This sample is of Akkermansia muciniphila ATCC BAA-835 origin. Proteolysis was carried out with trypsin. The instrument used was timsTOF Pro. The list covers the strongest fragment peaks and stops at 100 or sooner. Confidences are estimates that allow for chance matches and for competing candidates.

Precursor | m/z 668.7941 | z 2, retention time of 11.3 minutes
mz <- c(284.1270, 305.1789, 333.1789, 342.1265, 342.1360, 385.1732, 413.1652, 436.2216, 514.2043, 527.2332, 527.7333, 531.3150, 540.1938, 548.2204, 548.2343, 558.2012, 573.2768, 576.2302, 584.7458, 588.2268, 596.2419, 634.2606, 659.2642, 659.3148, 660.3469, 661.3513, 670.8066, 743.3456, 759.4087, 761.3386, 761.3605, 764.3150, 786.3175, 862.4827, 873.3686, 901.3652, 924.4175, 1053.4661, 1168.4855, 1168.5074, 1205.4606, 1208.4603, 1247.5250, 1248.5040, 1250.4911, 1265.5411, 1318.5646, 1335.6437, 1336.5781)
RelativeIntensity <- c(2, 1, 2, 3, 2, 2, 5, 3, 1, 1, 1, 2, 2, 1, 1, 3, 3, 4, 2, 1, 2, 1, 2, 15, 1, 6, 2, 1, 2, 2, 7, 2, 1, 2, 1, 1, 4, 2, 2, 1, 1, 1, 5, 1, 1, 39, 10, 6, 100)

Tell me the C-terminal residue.
K (lysine).

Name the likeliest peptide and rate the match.
APDEYTSHMGTK
Certainty: secure, 99%

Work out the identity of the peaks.
284.1270 b3, 305.1789 y3, 342.1265 PDE internal, 385.1732 a4, 413.1652 b4, 436.2216 y4, 527.2332 y9++, 527.7333 y9++ isotope, 548.2343 a5, 573.2768 y5, 576.2302 b5, 584.7458 y10++, 659.2642 b6-H2O, 743.3456 y7-H2O, 761.3605 y7, 764.3150 b7, 873.3686 a8, 901.3652 b8, 924.4175 y8, 1053.4661 y9, 1168.4855 y10, 1247.5250 y11-H2O, 1248.5040 y11-NH3, 1265.5411 y11, 1336.5781 prec

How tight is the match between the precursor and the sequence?
Theoretical m/z 668.7955; mass error -2.1 ppm.

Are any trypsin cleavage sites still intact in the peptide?
No missed sites.

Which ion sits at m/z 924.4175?
m/z 924.4175 is due to y8, that is, the last 8 residues (YTSHMGTK), charge 1+.

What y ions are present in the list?
y3, y4, y5, y7, y8, y9, y10 and y11.